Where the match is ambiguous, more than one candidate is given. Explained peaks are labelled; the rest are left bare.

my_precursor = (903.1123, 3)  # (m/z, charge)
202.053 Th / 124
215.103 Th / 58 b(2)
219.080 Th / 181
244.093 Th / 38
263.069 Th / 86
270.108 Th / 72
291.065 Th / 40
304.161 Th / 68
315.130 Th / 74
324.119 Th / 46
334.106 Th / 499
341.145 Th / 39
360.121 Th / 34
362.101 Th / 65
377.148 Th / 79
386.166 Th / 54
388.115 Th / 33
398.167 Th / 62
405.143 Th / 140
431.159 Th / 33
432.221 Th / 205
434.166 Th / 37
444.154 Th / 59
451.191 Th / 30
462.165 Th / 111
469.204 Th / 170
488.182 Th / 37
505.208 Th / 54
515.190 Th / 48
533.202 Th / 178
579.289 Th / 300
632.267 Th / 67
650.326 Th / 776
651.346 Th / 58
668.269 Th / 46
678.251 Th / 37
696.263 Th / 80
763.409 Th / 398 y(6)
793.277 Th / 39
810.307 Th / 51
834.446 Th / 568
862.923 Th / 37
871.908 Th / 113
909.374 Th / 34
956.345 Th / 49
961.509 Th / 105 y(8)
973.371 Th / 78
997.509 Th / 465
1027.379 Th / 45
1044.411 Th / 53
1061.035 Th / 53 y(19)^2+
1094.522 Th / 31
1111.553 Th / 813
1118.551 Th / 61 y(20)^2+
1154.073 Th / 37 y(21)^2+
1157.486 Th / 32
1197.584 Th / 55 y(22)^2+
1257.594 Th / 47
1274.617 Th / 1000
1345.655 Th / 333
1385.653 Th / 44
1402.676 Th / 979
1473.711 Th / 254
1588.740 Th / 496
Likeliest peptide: VDVSADGGETWTSAELKPTSQPLYR
Confidence: high, 90%
Chemical formula: C118H183N31O42 | Matched intensity: 7% | Cleavages seen: 7 of 24 | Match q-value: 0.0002 | From protein: sulfite oxidase (Esi_0008_0206, D7G747) | Species: Ectocarpus siliculosus
Looks chimeric with: AM[Oxidation]DAGAYNYAIAFQER/2 at m/z 903.91, with 219.08: b(2), 304.16: y(2), 334.11: b(3), 405.14: b(4), 432.22: y(3), 462.17: b(5), 533.20: b(6), 579.29: y(4), 650.33: y(5), 696.26: b(7), 810.31: b(8), 834.45: y(7), 973.37: b(9), 997.51: y(8), 1044.41: b(10), 1111.55: y(9), 1157.49: b(11), 1274.62: y(10), 1345.66: y(11), 1402.68: y(12), 1473.71: y(13), 1588.74: y(14)

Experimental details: Biological source: Ectocarpus siliculosus. Recorded for this sample: strain: Ec32; material: histones from isolated nuclei; extract: acid-extracted histones, SDS-PAGE gel band, protease digest. The sample was digested using trypsin. Run on Q Exactive HF-X, fragmented with HCD.